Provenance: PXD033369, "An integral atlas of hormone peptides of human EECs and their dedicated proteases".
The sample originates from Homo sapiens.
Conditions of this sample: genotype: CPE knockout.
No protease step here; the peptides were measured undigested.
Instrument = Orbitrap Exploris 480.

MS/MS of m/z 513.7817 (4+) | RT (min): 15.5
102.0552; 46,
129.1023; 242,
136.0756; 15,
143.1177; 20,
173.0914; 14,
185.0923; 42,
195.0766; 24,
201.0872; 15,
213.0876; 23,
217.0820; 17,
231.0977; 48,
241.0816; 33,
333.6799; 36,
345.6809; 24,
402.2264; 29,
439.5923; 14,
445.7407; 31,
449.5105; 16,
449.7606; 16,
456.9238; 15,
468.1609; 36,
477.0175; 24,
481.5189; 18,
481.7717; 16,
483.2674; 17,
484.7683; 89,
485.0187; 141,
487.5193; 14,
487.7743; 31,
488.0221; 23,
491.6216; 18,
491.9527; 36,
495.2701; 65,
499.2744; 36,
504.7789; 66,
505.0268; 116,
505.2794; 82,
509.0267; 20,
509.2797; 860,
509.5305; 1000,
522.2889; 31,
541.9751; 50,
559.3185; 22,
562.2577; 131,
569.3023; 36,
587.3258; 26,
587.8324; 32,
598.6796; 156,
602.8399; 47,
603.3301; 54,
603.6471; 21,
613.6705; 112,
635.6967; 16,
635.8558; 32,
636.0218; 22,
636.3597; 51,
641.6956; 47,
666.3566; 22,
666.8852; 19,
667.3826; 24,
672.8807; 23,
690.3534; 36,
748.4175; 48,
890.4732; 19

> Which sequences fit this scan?
#1 EEGLKYKSKVSLKGNRES (firm)

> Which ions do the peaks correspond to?
m/z 562.2577: y5
m/z 690.3534: y6
m/z 345.6809: y6^2
m/z 402.2264: y7^2
m/z 890.4732: y8
m/z 445.7407: y8^2
m/z 495.2701: y9^2
m/z 559.3185: y10^2
m/z 602.8399: y11^2
m/z 666.8852: y12^2
m/z 748.4175: y13^2
m/z 499.2744: y13^3
m/z 541.9751: y14^3
m/z 598.6796: y16^3
m/z 641.6956: y17^3
m/z 217.0820: y2-H2O
m/z 241.0816: b2-H2O
m/z 672.8807: b12-H2O^2
m/z 102.0552: a1
m/z 231.0977: a2
m/z 509.2797: precursor-H2O^4
m/z 509.5305: precursor-NH3^4
m/z 136.0756: Imm-Y
m/z 667.3826: y12^2+i

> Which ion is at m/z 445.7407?
You are looking at y8^2 at m/z 445.7407, which corresponds to the last 8 residues (SLKGNRES), charge 2+.

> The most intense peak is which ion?
The identity of the m/z 509.5305 peak is precursor-NH3^4: the whole peptide after loss of ammonia.

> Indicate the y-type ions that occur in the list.
y5, y6, y7, y8, y9, y10, y11, y12, y13, y14, y16 and y17.

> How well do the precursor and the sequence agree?
Error -1.7 ppm vs. calculated m/z 513.7826.